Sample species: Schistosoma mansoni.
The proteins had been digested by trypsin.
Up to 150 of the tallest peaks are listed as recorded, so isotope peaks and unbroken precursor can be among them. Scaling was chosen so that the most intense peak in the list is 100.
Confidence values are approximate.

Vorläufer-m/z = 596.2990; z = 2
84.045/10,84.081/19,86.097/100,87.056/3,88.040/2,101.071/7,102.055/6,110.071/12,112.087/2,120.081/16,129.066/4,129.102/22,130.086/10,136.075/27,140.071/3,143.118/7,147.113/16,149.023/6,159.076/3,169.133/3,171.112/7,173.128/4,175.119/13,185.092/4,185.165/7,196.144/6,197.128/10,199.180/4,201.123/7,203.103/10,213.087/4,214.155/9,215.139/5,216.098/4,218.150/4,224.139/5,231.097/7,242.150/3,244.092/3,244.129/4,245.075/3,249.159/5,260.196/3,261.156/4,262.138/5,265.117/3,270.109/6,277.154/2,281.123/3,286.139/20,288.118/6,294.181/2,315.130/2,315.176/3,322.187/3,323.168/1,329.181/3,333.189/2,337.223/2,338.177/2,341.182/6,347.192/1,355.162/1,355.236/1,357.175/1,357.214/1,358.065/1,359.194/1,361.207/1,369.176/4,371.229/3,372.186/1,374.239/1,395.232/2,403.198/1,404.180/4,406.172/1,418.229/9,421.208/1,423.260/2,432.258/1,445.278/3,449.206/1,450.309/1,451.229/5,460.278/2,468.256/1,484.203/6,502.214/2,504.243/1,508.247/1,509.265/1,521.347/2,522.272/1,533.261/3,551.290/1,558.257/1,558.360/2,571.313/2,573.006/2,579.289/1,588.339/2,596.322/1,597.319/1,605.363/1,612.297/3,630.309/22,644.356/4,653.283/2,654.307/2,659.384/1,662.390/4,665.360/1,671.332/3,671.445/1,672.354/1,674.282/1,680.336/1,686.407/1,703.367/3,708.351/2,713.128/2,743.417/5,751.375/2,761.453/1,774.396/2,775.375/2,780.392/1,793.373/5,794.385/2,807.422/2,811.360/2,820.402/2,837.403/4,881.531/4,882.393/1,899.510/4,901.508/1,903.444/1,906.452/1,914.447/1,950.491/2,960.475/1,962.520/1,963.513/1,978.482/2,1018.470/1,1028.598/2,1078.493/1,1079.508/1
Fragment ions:
84.081	imm. K-NH3
86.097	imm. L/I
88.040	imm. D
129.102	y1-H2O+
130.086	y1-NH3+
136.075	imm. Y
143.118	a2+
147.113	y1+
171.112	b2+
244.129	y2-H2O+
262.138	y2+
270.109	internal PDG
286.139	b3+
361.207	y3+
369.176	internal PDGV
418.229	y4+
449.206	internal GDLY
484.203	internal PDGVD
533.261	y5+
612.297	y6-H2O+
630.309	y6+
793.373	y7+
906.452	y8+
1078.493	y10+
Possible sequences:
1. IGDLYPDGVDK - 99%
Molecular formula: C53H82N12O19 | Precursor mass error: +1.3 ppm | Share of listed intensity explained: 45% | Bond coverage: 10 of 10 | Protein's organism: Schistosoma mansoni
Likely co-fragmented peptide: QLLGDNGAYIK [z=2] - b2+ 242.150, y2+ 260.196, b3+ 355.236, y3+ 423.260, y6+ 665.360, y7+ 780.392, y8+ 837.403, y9+ 950.491